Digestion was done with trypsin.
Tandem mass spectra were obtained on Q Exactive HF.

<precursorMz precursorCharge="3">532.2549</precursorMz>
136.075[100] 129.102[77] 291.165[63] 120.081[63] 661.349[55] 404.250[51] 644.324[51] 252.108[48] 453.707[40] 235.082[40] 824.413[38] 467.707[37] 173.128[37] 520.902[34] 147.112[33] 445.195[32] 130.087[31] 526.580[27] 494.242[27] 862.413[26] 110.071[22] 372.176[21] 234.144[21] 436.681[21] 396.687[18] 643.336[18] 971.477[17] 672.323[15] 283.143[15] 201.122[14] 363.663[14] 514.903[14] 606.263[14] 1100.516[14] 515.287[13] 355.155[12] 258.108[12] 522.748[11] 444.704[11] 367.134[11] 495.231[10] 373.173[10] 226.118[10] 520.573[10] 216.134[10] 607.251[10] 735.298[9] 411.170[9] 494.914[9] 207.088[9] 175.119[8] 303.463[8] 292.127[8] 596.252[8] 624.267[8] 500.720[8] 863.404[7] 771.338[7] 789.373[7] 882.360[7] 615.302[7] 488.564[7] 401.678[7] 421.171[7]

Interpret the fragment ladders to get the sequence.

Precursor m/z 532.2549, charge 3+, neutral mass 1593.743 Da.

Take water plus a proton (19.018) as the start and read the y series from the C-terminus:
y1 147.112: +128.094 = K
y2 234.144: +87.032 = S
y3 291.165: +57.021 = G
y4 404.250: +113.085 = L/I
y6 661.349: +257.099 = a gap that fits A + W, or C(+57.02) + P, or E + Q (order open)
y7 824.413: +163.064 = Y
y8 971.477: +147.064 = F
y9 1100.516: +129.039 = E
Subtracting the last y ion from MH+: 494.23 = an unassigned stretch

b-ion ladder, read starting at the N-terminus, from a single proton (1.007):
b2 252.108: +251.101 = a gap that fits H + N (order open)
b3 367.134: +115.026 = D
b4 495.231: +128.097 = K
b5 624.267: +129.036 = E
b6 771.338: +147.071 = F

These singly charged ions give only part of the sequence: <251.101>DKEFY<257.099>LGSK. L = Leu or Ile.

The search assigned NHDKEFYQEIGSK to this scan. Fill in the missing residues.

NH accounts for the 251.101 gap (calc. 251.102).
QE accounts for the 257.099 gap (calc. 257.101).
Calculated mass 1593.742 Da; observed 1593.743 Da.

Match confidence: 0.99
Peaks accounted for: 136.075 is immonium Y | 129.102 is y1-H2O | 291.165 is y3 | 120.081 is immonium F | 661.349 is y6 | 404.250 is y4 | 644.324 is y6-NH3 | 252.108 is b2 | 235.082 is b2-NH3 | 824.413 is y7 | 467.707 is b7^2 | 147.112 is y1 | 130.087 is y1-NH3 | 526.580 is p-NH3^3 | 110.071 is immonium H | 234.144 is y2 | 643.336 is y6-H2O | 971.477 is y8 | 672.323 is y11^2 | 606.263 is b5-H2O | 1100.516 is y9 | 515.287 is y5-H2O | 258.108 is internal-QE | 367.134 is b3 | 495.231 is b4 | 216.134 is y2-H2O | 607.251 is b5-NH3 | 292.127 is internal-YQ | 596.252 is b9^2 | 624.267 is b5 | 771.338 is b6 | 421.171 is internal-YQE